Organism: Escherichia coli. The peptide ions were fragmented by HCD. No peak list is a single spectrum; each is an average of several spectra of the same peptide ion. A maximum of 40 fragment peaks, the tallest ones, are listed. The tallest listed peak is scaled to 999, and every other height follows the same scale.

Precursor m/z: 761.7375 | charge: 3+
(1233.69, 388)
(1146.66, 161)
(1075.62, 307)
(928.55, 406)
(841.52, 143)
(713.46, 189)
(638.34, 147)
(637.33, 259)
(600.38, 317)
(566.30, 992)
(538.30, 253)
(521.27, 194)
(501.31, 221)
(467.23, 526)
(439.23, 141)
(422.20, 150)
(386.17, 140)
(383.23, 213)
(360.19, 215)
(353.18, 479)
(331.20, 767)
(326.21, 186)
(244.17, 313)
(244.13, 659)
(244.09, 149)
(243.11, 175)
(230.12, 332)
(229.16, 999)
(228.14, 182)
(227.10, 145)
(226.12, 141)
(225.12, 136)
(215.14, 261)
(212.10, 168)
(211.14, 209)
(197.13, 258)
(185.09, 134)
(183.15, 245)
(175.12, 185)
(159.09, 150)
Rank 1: Q(pyro)LQNVAAQDVSAFSQIVAVSPK [99%]
Chemical formula: C101H163N27O33
Backbone bonds with an ion: 15 of 21
Taxon: Escherichia coli
Order taken from the database: Q1-L2, A7-V10, A18-V19, P21-K22
What each peak is:
(1233.69, 388) (y12)
(1146.66, 161) (y11)
(1075.62, 307) (y10)
(928.55, 406) (y9)
(841.52, 143) (y8)
(713.46, 189) (y7)
(638.34, 147) (b6 13C)
(637.33, 259) (b6)
(600.38, 317) (y6)
(566.30, 992) (b5)
(538.30, 253) (a5)
(521.27, 194) (?)
(501.31, 221) (y5)
(467.23, 526) (b4)
(439.23, 141) (a4)
(422.20, 150) (?)
(386.17, 140) (int. AAQD)
(383.23, 213) (?)
(360.19, 215) (?)
(353.18, 479) (b3)
(331.20, 767) (y3)
(326.21, 186) (?)
(244.17, 313) (y2)
(244.13, 659) (?)
(244.09, 149) (int. QD)
(243.11, 175) (int. QN)
(230.12, 332) (?)
(229.16, 999) (?)
(228.14, 182) (?)
(227.10, 145) (?)
(226.12, 141) (?)
(225.12, 136) (b2)
(215.14, 261) (?)
(212.10, 168) (?)
(211.14, 209) (?)
(197.13, 258) (a2)
(185.09, 134) (int. SP)
(183.15, 245) (?)
(175.12, 185) (?)
(159.09, 150) (?)